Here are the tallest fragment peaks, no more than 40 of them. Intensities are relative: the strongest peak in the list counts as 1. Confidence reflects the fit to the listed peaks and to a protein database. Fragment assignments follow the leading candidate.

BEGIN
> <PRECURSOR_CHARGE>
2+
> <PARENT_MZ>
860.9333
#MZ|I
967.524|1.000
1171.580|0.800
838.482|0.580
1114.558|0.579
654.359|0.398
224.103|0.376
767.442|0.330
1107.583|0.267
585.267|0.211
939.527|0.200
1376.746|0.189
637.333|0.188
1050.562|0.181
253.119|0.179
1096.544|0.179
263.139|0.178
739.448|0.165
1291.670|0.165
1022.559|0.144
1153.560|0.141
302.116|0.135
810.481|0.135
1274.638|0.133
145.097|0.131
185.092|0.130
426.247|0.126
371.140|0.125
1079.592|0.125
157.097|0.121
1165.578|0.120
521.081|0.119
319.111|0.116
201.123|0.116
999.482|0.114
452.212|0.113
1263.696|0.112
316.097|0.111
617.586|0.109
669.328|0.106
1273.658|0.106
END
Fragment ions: a2 = 145.097 | internal PS-28 = 157.097 | internal PS = 185.092 | internal SI = 201.123 | y2 = 253.119 | internal M(+15.99)GP = 302.116 | b4 = 426.247 | b6-17 = 637.333 | b6 = 654.359 | b13-18^2 = 669.328 | a7 = 739.448 | b7 = 767.442 | a8 = 810.481 | b8 = 838.482 | a9 = 939.527 | b9 = 967.524 | b10-64 = 1050.562 | b10-18 = 1096.544 | b11-64 = 1107.583 | b10 = 1114.558 | b11-18 = 1153.560 | b11 = 1171.580 | b13-64 = 1291.670
Peptide call: ATPRVELAEM(+15.99)GPSISF (high, 99%)
Mods: oxidation on M10
Elemental formula: C75H121N19O25S
Calculated monoisotopic mass: 1719.8502 Da
Error: +1.1 ppm
Cleavages seen: 8 of 15
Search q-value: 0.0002
Organism: Caenorhabditis elegans
Observed mass: 1719.852 Da

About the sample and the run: Sample from Caenorhabditis elegans. Meiotic nuclei isolated from young adults; anti-HA immunoprecipitation of SYP-4::HA, SDS-PAGE, in-gel trypsin or chymotrypsin digestion; nanoLC C18 (HSS T3) coupled to Orbitrap Fusion Lumos, positive mode, data-dependent MS/MS; Mascot search with phospho (STY). The sample: strain: syp-4::ha(ie29); gfp::cosa-1(meIs8); genotype: HA-tagged SYP-4, GFP-tagged COSA-1; material: meiotic nuclei from germline; time: young adult (48 hours after L1); medium: peptone-enriched nematode growth medium with E. coli OP50; treatment: bait: anti-HA antibody (SYP-4::HA); extract: anti-HA immunoprecipitation, in-gel digestion. Proteolysis: chymotrypsin.